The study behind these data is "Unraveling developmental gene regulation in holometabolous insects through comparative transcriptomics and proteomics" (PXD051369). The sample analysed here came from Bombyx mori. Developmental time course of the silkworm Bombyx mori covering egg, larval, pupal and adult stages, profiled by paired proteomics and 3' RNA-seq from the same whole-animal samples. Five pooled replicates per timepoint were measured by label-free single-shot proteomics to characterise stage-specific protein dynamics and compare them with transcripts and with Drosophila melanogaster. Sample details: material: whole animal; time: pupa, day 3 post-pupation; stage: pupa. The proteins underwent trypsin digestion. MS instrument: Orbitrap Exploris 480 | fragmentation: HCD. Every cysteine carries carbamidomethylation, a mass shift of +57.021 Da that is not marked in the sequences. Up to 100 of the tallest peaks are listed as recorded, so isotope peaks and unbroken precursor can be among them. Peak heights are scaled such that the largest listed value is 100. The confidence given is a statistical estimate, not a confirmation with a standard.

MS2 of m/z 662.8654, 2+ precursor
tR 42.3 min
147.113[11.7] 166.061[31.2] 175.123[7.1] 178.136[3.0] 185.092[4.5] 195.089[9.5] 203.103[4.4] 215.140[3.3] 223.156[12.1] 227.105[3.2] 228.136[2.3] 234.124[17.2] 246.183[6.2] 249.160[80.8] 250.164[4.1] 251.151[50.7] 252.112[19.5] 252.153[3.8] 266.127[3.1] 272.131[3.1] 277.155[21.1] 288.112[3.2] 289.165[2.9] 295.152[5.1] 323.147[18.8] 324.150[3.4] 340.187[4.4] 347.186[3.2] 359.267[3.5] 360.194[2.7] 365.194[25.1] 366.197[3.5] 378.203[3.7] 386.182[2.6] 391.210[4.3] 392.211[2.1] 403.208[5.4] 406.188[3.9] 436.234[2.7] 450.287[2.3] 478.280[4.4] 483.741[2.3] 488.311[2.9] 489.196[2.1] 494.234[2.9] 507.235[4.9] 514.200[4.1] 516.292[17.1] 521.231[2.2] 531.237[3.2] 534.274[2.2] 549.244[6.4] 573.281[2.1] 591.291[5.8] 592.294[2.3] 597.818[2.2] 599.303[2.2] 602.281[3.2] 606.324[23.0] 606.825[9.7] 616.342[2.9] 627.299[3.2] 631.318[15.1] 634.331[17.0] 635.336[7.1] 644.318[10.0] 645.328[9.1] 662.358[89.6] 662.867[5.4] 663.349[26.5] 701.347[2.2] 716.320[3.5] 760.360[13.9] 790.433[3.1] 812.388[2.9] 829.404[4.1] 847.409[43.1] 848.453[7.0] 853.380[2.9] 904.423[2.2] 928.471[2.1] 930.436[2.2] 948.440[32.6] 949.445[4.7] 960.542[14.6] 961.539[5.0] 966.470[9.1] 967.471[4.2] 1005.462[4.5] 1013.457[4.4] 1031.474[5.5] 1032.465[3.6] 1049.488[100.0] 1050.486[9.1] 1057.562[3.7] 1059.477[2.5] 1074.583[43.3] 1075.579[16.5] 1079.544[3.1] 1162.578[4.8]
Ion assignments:
mz,ion
147.113,y1
223.156,a2
246.183,y2
251.151,b2
252.153,b2 iso1
347.186,b3-H2O
359.267,y3
365.194,b3
366.197,b3 iso1
450.287,a4
478.280,b4
483.741,b9^2+
488.311,y4
597.818,y11-NH3^2+
606.324,y11^2+
606.825,y11^2+ iso1
662.867,prec^2+
790.433,y7
948.440,b9-H2O
949.445,b9-H2O iso1
960.542,y9
961.539,y9 iso1
966.470,b9
967.471,b9 iso1
1057.562,y10-NH3
1074.583,y10
1075.579,y10 iso1
1079.544,b10
Sequence: IHNIGSSQELVK, probability 0.99
Mods: none; Calculated mass: 1323.7147 Da; Precursor error: +1.2 ppm; Share of listed intensity explained: 30%; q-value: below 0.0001; Protein's organism: Bombyx mori; Neutral mass: 1323.716 Da; Residues the ladder does not order: S6-Q8